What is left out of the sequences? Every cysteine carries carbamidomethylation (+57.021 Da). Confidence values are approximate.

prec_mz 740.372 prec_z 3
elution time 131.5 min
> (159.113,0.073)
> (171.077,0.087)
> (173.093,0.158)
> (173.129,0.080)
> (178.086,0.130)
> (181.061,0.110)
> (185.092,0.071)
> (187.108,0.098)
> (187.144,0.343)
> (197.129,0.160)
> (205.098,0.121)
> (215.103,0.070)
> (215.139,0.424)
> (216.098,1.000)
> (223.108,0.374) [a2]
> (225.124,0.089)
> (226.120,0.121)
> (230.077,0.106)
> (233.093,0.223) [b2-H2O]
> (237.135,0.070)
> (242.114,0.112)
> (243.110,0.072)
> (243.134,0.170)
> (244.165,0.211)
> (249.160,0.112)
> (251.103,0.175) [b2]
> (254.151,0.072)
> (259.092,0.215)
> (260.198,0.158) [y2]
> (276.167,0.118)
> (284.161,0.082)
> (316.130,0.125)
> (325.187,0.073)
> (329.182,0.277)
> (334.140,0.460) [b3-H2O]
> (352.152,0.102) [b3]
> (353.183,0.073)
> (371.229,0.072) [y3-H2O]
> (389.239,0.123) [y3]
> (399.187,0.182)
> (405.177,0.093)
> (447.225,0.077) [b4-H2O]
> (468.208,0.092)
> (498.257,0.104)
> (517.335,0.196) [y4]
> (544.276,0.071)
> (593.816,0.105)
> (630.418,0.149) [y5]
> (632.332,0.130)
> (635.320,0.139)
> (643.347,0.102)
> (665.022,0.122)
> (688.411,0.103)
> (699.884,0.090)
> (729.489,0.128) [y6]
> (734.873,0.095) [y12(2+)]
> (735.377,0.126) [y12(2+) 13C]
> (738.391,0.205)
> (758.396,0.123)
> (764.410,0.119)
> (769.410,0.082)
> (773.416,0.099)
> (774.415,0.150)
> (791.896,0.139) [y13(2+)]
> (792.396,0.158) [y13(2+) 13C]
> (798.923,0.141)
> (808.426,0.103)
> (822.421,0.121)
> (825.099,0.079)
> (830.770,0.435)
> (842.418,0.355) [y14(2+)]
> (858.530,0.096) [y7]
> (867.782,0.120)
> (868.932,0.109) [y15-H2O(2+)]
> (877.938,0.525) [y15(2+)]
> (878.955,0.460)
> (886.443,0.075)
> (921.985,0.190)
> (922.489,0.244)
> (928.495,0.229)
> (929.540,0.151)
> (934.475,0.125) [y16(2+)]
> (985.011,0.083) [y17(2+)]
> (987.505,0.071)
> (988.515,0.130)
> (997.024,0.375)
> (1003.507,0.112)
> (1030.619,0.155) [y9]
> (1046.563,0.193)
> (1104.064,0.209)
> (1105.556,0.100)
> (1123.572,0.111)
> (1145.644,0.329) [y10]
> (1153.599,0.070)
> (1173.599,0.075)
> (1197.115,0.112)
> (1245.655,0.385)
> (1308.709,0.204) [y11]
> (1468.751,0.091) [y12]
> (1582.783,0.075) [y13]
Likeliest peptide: YSTIATNCYDTAEVIKELK [strong]
Modifications: only the fixed ones; Formula: C97H155N23O34S; Calculated monoisotopic mass: 2218.0828 Da; Intensity explained: 30%; Backbone bonds with an ion: 15 of 18; Protein match: Uncharacterized protein (ACR79_03030, W8TTZ7); Location: 46-64; Observed mass: 2218.094 Da

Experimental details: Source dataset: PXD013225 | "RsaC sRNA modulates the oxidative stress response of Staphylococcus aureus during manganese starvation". The sample was prepared from Staphylococcus aureus. Cytoplasmic protein extracts from cells grown 6 h, trypsin digestion, label-free spectral count nanoLC-MS/MS (TripleTOF 5600 or Q Exactive), in triplicate. Recorded for this sample: material: cytoplasmic proteins; method: label-free nanoLC-MS/MS. The digest was prepared with trypsin.